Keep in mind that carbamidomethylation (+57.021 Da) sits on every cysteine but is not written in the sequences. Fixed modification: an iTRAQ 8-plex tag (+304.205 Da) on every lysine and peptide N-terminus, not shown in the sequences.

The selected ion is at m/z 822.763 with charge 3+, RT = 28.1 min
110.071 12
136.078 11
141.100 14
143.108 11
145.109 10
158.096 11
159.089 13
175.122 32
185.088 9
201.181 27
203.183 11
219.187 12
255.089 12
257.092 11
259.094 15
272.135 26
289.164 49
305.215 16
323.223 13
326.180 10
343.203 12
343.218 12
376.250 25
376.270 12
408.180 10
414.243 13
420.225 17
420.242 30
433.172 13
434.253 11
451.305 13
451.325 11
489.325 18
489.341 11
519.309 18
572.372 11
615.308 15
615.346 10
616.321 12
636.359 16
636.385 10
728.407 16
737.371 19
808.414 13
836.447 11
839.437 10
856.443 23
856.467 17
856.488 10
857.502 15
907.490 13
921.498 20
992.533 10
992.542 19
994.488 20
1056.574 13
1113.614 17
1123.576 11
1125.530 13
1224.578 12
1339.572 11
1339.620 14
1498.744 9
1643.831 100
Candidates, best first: {"AIM(ox)IGDAMETGTVQINSAPAR": "99%"}
Mods: oxidation on M3; Share of listed intensity explained: 30%; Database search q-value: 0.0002; Protein: NADP-dependent glyceraldehyde-3-phosphate dehydrogenase (Ahy_B01g055207, A0A445AVK1); Species: Arachis hypogaea; Order taken from the database: I4-D6, E9-T10, T12-V13, I15-S17, P19-A20
Peak identities:
175.122 y1
343.203 y3
414.243 y4
728.407 y7
856.467 y8
1056.574 y10
1113.614 y11
376.250 b1
489.341 b2
636.359 b3
921.498 b6
992.542 b7
1123.576 b8
326.180 y3-17
839.437 y8-17
420.225 y8-17(2+)
572.372 b3-64
857.502 b6-64
433.172 M(ox)IGD internal
305.215 whole tag
Probably co-isolated: DVMSVAFSVDNR/2 at m/z 822.42, with y2 289.164, b2 519.309, b5 836.447, b6 907.490, y9 994.488, y10 1125.530

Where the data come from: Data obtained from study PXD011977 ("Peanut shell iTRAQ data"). The origin of the sample is Arachis hypogaea. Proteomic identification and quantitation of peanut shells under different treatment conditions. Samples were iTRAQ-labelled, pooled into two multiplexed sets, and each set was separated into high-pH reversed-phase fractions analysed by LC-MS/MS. Sample details: run type: fraction series; material: shell; extract: high-pH reversed-phase peptide fraction; itraq channels: mixed treatment conditions. Enzyme used for proteolysis: trypsin. Data were collected on TripleTOF 5600.